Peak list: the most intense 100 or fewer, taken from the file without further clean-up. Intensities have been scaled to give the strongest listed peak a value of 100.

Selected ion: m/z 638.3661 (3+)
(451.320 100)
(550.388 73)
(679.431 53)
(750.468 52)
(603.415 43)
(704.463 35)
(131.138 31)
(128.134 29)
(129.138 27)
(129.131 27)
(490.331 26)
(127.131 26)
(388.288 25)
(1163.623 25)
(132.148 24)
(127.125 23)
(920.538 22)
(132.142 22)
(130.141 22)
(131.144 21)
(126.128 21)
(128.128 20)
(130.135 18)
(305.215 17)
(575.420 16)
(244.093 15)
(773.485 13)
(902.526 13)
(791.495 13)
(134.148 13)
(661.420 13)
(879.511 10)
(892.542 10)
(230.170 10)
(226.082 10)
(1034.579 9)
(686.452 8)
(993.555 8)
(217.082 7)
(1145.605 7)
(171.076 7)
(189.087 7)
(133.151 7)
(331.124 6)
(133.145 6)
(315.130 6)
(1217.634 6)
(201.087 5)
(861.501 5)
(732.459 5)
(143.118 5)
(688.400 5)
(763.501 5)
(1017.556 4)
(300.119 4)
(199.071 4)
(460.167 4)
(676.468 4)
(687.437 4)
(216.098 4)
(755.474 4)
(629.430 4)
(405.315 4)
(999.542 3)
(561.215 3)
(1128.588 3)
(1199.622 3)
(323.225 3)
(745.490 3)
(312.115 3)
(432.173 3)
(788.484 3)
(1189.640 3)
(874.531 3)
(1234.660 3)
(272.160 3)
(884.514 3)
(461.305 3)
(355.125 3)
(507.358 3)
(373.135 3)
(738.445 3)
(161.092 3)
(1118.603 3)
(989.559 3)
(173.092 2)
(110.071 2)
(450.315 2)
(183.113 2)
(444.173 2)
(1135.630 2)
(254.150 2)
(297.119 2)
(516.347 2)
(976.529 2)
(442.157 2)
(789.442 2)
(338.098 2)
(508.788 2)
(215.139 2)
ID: K[+304.2071]GITSENEAEVK[+304.2071] [0.85]; [+304.2071]-KGITSENEAEVK[+304.2071] [0.15]
Chemical formula: C70[13C]14H143N17[15N]4O28
Theoretical neutral mass: 1912.0763 Da
Precursor error: +0.1 ppm
Bond coverage: 10 of 11
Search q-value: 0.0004
From protein: Wolframin ER transmembrane glycoprotein (Wfs1, E9PT53)
Protein's organism: Rattus norvegicus
Observed mass: 1912.076 Da
Order not shown by the fragments: K1-G2
Peak labels for the leading candidate: 451.32 y1 +K[+304.2071], 550.39 y2 +V, 679.43 y3 +E, 750.47 y4 +A, 879.51 y5 +E, 993.56 y6 +N, 490.33 b2 +K[+304.2071]G, 603.42 b3 +I, 704.46 b4 +T, 791.50 b5 +S, 920.54 b6 +E, 1034.58 b7 +N, 1163.62 b8 +E, 1234.66 b9 +A, 661.42 y3-18, 732.46 y4-18, 861.50 y5-18, 976.53 y6-17, 686.45 b4-18, 687.44 b4-17, 773.49 b5-18, 902.53 b6-18, 1017.56 b7-17, 508.79 b7-18^2, 1145.61 b8-18, 1217.63 b9-17, 405.32 a1, 575.42 a3, 676.47 a4, 763.50 a5, 892.54 a6, 1135.63 a8, 161.09 internal-TS-28, 171.08 internal-TS-18, 173.09 internal-EA-28, 189.09 internal-TS, 199.07 internal-SE-18, 201.09 internal-EA, 215.14 internal-IT, 216.10 internal-EN-28, 217.08 internal-SE, 226.08 internal-EN-18, 244.09 internal-EN, 254.15 internal-GIT-18, 272.16 internal-GIT, 297.12 internal-NEA-18, 315.13 internal-NEA, 331.12 internal-SEN, 355.13 internal-ENE-18, 373.14 internal-ENE, 432.17 internal-TSEN, 444.17 internal-ENEA, 460.17 internal-SENE, 305.22 whole tag, 126.13 tag reporter, 127.13 tag reporter, 127.13 tag reporter, 128.13 tag reporter, 128.13 tag reporter, 129.13 tag reporter, 129.14 tag reporter, 130.14 tag reporter, 130.14 tag reporter, 131.14 tag reporter, 131.14 tag reporter, 132.14 tag reporter, 132.15 tag reporter, 133.15 tag reporter, 133.15 tag reporter, 134.15 tag reporter

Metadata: The analysed material came from Rattus norvegicus. Sample conditions: material: hippocampus; time: young adult (8 weeks old at start); tmt mix: ethanol gavage and water gavage rats; fraction: 17. enzyme=trypsin. Instrument | Q Exactive HF.